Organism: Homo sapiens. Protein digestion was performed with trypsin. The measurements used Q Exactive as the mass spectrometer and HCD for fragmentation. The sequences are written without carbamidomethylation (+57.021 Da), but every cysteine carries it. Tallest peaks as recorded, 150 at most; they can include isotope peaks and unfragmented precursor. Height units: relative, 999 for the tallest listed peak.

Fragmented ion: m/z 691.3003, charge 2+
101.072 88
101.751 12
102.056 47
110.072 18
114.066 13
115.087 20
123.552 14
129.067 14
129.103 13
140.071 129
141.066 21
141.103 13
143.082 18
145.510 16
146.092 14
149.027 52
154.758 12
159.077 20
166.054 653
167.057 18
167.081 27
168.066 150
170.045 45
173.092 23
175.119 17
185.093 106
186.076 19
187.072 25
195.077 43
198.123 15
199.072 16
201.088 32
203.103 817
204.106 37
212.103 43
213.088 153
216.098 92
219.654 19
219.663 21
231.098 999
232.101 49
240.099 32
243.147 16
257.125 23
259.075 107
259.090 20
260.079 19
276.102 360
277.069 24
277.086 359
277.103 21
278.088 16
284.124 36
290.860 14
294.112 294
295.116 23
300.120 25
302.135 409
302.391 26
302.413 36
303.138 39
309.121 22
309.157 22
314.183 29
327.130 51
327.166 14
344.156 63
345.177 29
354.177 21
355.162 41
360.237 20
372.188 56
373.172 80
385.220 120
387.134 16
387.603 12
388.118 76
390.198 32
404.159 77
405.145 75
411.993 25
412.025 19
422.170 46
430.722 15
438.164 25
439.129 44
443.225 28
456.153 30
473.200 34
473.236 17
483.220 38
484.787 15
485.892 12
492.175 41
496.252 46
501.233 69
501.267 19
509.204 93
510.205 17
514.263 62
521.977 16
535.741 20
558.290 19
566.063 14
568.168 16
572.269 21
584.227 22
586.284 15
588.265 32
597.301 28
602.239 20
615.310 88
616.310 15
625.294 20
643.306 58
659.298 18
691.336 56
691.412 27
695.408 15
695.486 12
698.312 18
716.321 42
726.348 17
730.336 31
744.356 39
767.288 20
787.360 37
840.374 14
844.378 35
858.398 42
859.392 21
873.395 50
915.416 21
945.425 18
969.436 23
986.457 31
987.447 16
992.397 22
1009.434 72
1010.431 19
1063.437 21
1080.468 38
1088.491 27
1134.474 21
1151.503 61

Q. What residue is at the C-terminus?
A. Methionine, symbol M.

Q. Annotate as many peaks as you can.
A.
101.072: imm Q
102.056: imm E
115.087: internal-AA-CO
143.082: internal-AA
166.054: y1
167.057: y1 isotope
173.092: internal-EA-CO
201.088: internal-EA
203.103: a2
204.106: a2 isotope
213.088: b2-H2O
216.098: internal-SQ
231.098: b2
232.101: b2 isotope
257.125: internal-QQ
276.102: y2-H2O
277.086: y2-NH3
277.103: y2-H2O isotope
278.088: y2-NH3 isotope
284.124: b3-H2O
294.112: y2
295.116: y2 isotope
302.135: b3
303.138: b3 isotope
314.183: internal-AK(gg)
344.156: internal-SQQ
345.177: a4
354.177: internal-K(gg)E-H2O
355.162: b4-H2O
372.188: internal-K(gg)E
373.172: b4
385.220: internal-AAK(gg)
404.159: y3-H2O
405.145: y3-NH3
422.170: y3
443.225: internal-AK(gg)E
473.200: internal-ESQQ
483.220: internal-K(gg)EE-H2O
492.175: y4-NH3
501.233: internal-K(gg)EE
509.204: y4
510.205: y4 isotope
514.263: internal-EAAK(gg)
535.741: b9-H2O^2+
572.269: internal-AK(gg)EE
588.265: internal-K(gg)EES
597.301: b5-H2O
615.310: b5
616.310: b5 isotope
659.298: parent-CH4SO^2+
726.348: b6-H2O
744.356: b6
767.288: y6
873.395: b7
945.425: y7-CH4SO
992.397: y7-NH3
1009.434: y7
1010.431: y7 isotope
1063.437: y8-NH3
1080.468: y8
1088.491: b9
1134.474: y9-NH3
1151.503: y9

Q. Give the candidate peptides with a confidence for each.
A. TEAAK(gg)EESQQM(ox)
Chance of being right: 99%

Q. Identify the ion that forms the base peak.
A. The signal at m/z 231.098 is annotated b2: the first 2 residues (TE), charge 1+.

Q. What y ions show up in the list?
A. y1, y2, y3, y4, y6, y7, y8 and y9.